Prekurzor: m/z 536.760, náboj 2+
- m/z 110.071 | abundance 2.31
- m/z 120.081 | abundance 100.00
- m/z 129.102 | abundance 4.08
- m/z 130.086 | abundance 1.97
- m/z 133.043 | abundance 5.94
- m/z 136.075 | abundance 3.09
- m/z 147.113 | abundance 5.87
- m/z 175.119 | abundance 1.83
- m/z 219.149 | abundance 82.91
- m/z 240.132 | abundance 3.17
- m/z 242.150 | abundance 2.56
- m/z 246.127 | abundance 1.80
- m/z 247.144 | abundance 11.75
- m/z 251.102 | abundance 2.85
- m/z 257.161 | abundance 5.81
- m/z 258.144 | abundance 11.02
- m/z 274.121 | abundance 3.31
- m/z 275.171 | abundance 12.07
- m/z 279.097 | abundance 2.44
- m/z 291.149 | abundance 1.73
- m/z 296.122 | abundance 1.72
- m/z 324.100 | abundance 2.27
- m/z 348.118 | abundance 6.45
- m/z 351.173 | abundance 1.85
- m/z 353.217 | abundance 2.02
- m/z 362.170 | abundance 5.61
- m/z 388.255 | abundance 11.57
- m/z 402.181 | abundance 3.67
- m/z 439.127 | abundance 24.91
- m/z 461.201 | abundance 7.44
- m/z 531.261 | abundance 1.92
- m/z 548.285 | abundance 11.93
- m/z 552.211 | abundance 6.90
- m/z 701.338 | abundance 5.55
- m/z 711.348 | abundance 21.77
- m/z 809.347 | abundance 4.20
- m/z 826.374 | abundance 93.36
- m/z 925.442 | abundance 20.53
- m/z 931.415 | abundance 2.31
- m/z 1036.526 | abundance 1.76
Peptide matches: {"FVDYC(+57.02)LQK": "99%"}
Modifications: carbamidomethylation on C5; Stretches of unproven order: none
Ions assigned: imm(F) (120.081); y1-H2O (129.102); y1-NH3 (130.086); imm(C(cam)) (133.043); imm(Y) (136.075); y1 (147.113); a2 (219.149); int LQ (242.150); int C(+57.02)L-CO (246.127); b2 (247.144); int DY-CO (251.102); y2-H2O (257.161); y2-NH3 (258.144); int C(+57.02)L (274.121); y2 (275.171); int DY (279.097); int YC(+57.02) (324.100); b3 (362.170); y3 (388.255); int C(+57.02)LQ (402.181); int DYC(+57.02) (439.127); y4-NH3 (531.261); y4 (548.285); int DYC(+57.02)L (552.211); y5 (711.348); y6-NH3 (809.347); y6 (826.374); y7 (925.442)

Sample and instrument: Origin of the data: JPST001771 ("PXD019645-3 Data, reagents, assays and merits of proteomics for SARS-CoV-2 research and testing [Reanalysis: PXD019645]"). Experimental condition: material: cells. The sample was digested using trypsin. Spectrometer: Orbitrap Fusion Lumos.